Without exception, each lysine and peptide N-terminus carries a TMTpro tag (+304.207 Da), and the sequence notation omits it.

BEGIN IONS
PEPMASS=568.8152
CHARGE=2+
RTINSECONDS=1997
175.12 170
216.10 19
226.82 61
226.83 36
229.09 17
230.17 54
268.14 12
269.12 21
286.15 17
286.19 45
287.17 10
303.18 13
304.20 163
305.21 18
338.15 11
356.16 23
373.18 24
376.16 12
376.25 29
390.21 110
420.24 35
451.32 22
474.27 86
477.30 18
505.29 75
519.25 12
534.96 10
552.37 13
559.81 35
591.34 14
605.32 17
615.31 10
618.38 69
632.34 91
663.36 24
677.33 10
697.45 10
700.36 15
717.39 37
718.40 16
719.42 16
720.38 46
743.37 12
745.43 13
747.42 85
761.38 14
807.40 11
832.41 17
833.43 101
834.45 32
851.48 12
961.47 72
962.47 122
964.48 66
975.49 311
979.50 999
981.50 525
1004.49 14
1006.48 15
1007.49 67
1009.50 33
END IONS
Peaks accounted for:
m/z 175.12: y1 +R
m/z 303.18: y2 +Q
m/z 390.21: y3 +S
m/z 519.25: y4 +E
m/z 632.34: y5 +L
m/z 761.38: y6 +E
m/z 376.25: b1 +A
m/z 505.29: b2 +E
m/z 618.38: b3 +L
m/z 747.42: b4 +E
m/z 834.45: b5 +S
m/z 286.15: y2-NH3
m/z 373.18: y3-NH3
m/z 615.31: y5-NH3
m/z 743.37: y6-H2O
m/z 477.30: a2
m/z 719.42: a4
m/z 559.81: prec-H2O^2
m/z 305.21: whole tag
Possible sequences:
  AELESQR | confident
Mods: only the fixed ones
Calculated monoisotopic mass: 1135.6158 Da
Precursor mass error: +0.0 ppm
Backbone bonds with an ion: 6 of 6
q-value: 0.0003
Protein: GmrSD restriction endonucleases C-terminal domain-containing protein (Bd1794, Q6MM50)
Protein positions: 272-278
Taxon: Bdellovibrio bacteriovorus
Observed mass: 1135.616 Da
Order taken from the database: none

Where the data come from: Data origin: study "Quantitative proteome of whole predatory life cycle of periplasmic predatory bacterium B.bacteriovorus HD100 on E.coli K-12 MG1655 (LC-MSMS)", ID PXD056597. The sample derives from Bdellovibrio bacteriovorus HD100. Sample details: strain: HD100 and K-12 MG1655; material: cell pellet; genotype: wild type; medium: Ca/HEPES buffer. Cleaved with trypsin. Mass spectrometer used: Orbitrap Fusion Lumos.